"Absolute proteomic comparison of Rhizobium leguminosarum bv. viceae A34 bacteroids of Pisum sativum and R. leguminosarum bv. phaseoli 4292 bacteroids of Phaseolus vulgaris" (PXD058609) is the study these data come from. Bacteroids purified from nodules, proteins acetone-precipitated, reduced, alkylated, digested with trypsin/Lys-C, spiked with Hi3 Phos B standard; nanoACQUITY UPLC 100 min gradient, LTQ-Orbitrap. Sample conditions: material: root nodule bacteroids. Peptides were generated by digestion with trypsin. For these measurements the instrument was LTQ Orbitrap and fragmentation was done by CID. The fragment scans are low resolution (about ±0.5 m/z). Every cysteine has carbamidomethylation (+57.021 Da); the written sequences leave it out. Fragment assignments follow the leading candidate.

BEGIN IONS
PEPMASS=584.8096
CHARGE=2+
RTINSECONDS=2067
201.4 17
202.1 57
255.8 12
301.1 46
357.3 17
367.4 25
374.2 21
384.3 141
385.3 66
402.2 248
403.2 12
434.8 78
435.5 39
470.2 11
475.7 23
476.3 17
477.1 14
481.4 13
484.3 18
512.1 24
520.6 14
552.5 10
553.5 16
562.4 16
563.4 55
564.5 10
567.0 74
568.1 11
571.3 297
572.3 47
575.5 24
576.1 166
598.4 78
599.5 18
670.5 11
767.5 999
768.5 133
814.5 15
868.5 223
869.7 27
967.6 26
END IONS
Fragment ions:
b2: 202.1
b3: 301.1
a4: 374.2
b4-H2O: 384.3
b4: 402.2
b4 13C: 403.2
y8^2: 434.8
y5: 571.3
y5 13C: 572.3
parent-H2O^2: 576.1
b6: 598.4
b6 13C: 599.5
y7: 767.5
y7 13C: 768.5
y8: 868.5
y9: 967.6
Assignment: SNVTPVPNNAR 99%
PTMs: none | Molecular formula: C48H81N17O17 | Cleavages seen: 4 of 10 | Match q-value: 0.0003 | Protein's organism: Rhizobium leguminosarum | Order not fixed by the main ion series: S1-N2, P5-V6, P7-R11